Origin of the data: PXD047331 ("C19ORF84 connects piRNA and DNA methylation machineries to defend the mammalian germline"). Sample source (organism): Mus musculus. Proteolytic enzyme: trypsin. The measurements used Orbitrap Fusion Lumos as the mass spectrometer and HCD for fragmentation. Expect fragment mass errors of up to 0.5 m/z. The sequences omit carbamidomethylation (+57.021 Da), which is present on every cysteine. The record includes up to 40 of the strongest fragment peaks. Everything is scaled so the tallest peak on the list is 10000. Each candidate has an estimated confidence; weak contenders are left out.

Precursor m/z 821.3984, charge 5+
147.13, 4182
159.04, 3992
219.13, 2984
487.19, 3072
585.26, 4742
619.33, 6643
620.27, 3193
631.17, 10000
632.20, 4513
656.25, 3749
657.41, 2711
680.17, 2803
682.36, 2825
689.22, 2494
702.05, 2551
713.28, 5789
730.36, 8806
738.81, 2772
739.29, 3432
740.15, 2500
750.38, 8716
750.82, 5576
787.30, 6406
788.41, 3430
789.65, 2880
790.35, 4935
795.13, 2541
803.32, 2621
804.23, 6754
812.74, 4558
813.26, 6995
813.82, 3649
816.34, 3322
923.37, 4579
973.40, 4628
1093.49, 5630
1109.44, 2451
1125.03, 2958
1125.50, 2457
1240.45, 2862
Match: ELTVNPAAAGDVHPIM[Oxidation]HHPPSQIDDLETQWGVGSSPQR [60%]; something unlisted [40%]
Precursor neutral mass: 4101.956 Da
Interpreted peaks:
159.04: imm(W)
487.19: y(4)
631.17: y(6)
632.20: y(6) isotope
730.36: y(7)
787.30: y(8)
788.41: y(8) isotope
973.40: y(9)
1125.50: b(31)+++